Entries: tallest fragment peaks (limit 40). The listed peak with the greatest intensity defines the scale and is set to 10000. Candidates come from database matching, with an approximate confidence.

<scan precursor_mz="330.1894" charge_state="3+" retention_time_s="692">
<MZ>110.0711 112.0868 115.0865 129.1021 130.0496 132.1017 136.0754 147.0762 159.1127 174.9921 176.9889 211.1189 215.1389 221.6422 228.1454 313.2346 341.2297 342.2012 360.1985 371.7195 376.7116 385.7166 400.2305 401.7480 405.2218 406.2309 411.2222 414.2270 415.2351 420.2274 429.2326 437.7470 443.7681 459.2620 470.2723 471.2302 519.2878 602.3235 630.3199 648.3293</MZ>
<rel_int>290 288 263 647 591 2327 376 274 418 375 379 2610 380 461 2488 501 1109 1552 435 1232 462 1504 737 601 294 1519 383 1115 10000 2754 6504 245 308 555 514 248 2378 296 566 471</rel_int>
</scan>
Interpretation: ARLEGRSSL, confident, 99%
PTMs: none | Chemical formula: C40H73N15O14 | Monoisotopic mass: 987.5461 Da | Share of listed intensity explained: 55% | Precursor neutral mass: 987.546 Da | Order taken from the database: G5-R6
Assignments:
- y1, 132.1017
- y5, 519.2878
- y6, 648.3293
- y8(2+), 459.2620
- b2, 228.1454
- b3, 341.2297
- b4, 470.2723
- b6(2+), 342.2012
- b7(2+), 385.7166
- b8(2+), 429.2326
- y6-H2O, 630.3199
- b2-NH3, 211.1189
- b7-H2O(2+), 376.7116
- b8-H2O(2+), 420.2274
- a3, 313.2346
- Imm-R-NH3, 112.0868

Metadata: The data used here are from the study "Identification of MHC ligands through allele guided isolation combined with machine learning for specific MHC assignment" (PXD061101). The specimen is from Homo sapiens. Sample conditions: strain: LP-1; material: cell line MHC class I immunopeptides; extract: sequential acetonitrile elution (mix). Measurement was carried out with no protease digestion. Instrument and fragmentation method: Q Exactive, HCD.